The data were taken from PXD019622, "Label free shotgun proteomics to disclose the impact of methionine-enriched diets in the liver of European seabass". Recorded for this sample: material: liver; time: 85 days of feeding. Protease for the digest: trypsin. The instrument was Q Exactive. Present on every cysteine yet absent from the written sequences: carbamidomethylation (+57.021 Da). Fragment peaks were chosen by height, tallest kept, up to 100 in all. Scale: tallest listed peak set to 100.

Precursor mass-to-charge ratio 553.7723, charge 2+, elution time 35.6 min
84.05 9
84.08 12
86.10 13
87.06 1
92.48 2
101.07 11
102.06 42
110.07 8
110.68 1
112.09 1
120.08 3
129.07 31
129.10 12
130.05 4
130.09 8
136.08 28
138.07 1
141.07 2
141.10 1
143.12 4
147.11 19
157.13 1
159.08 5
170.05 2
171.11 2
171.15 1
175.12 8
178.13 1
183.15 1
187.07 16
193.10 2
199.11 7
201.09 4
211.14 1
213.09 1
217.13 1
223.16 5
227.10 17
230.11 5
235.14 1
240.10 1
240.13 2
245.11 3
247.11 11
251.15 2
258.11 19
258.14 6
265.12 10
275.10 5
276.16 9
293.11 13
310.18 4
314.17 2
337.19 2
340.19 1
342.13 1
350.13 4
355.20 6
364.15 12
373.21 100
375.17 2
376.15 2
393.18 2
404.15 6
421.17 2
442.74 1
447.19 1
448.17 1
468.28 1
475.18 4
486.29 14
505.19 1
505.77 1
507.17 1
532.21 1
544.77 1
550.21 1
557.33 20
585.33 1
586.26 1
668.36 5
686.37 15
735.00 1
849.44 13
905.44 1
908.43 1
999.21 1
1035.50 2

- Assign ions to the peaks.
  373.21: y3 | 102.06: immonium E | 129.07: b2 | 136.08: immonium Y | 557.33: y5 | 258.11: b3 | 147.11: y1 | 227.10: internal-PE | 187.07: internal-GE | 686.37: y6 | 486.29: y4 | 293.11: internal-EY | 849.44: y7 | 86.10: immonium L/I | 84.08: immonium K-NH3 | 364.15: internal-YEA | 129.10: y1-H2O | 101.07: a2 | 265.12: internal-EY-CO | 84.05: immonium E-H2O | 276.16: y2 | 130.09: y1-NH3 | 199.11: internal-PE-CO | 355.20: y3-H2O | 258.14: y2-H2O | 275.10: internal-EY-H2O | 230.11: a3 | 668.36: y6-H2O | 159.08: internal-GE-CO | 350.13: internal-GEY | 201.09: internal-EA | 393.18: a4 | 1035.50: y9 | 421.17: b4 | 314.17: internal-EAL | 532.21: b5-H2O | 340.19: internal-LPE | 211.14: internal-LP | 183.15: internal-LP-CO | 544.77: precursor-H2O++ | 550.21: b5 | 468.28: y4-H2O | 240.10: b3-H2O

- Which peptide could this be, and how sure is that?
  AGEYEALPEK
Confidence: confident, 99%